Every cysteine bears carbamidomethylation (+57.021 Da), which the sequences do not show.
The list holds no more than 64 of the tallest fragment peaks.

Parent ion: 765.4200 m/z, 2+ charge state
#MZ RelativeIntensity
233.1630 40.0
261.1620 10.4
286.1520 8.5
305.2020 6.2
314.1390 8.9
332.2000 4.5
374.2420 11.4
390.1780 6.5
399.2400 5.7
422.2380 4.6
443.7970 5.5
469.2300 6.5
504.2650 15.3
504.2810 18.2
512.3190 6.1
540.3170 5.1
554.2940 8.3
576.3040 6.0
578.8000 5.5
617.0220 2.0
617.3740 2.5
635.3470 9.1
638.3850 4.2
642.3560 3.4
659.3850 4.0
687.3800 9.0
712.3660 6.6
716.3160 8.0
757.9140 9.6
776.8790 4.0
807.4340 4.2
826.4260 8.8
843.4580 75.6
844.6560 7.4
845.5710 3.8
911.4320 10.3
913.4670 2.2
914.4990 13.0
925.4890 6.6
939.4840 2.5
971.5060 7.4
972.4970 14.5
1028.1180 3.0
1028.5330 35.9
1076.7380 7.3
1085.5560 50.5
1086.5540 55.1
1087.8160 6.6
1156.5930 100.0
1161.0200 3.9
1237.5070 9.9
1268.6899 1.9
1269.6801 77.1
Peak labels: {"233.1630": "a2", "261.1620": "b2", "374.2420": "b3", "422.2380": "y7(2+)", "469.2300": "int PEIE", "504.2810": "y4", "578.8000": "y12(2+)", "617.3740": "y5", "635.3470": "y13(2+)", "659.3850": "a8", "687.3800": "b8", "826.4260": "y7-NH3", "843.4580": "y7", "913.4670": "b10", "914.4990": "y8", "971.5060": "y9", "1028.5330": "y10", "1085.5560": "y11", "1086.5540": "y11 iso1", "1156.5930": "y12", "1268.6899": "b13", "1269.6801": "y13"}
Leading candidate: FLIAGGGAPEIELSR
Est. probability: 0.99
Also possible: nothing close
Theoretical neutral mass: 1528.8249 Da
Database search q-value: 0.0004
Residues whose order the peaks leave open: F1-L2, P9-E10, E12-L13, S14-R15

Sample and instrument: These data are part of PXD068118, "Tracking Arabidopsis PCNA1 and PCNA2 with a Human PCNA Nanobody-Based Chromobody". Taxonomy: Arabidopsis thaliana. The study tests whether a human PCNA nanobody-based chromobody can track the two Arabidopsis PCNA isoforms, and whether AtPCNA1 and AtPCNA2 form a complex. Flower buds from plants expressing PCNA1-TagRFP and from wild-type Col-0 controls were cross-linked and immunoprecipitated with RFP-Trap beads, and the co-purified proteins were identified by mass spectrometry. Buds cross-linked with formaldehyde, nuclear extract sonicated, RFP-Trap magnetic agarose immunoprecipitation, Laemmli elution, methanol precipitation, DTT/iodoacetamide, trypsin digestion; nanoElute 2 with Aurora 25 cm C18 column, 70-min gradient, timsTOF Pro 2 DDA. Recorded for this sample: material: flower buds; genotype: pPCNA1-PCNA1-TagRFP expressing; treatment: pull-down with RFP-Trap; extract: formaldehyde cross-linked RFP-Trap immunoprecipitate. Protease used: trypsin. Instrument of acquisition: timsTOF Pro 2.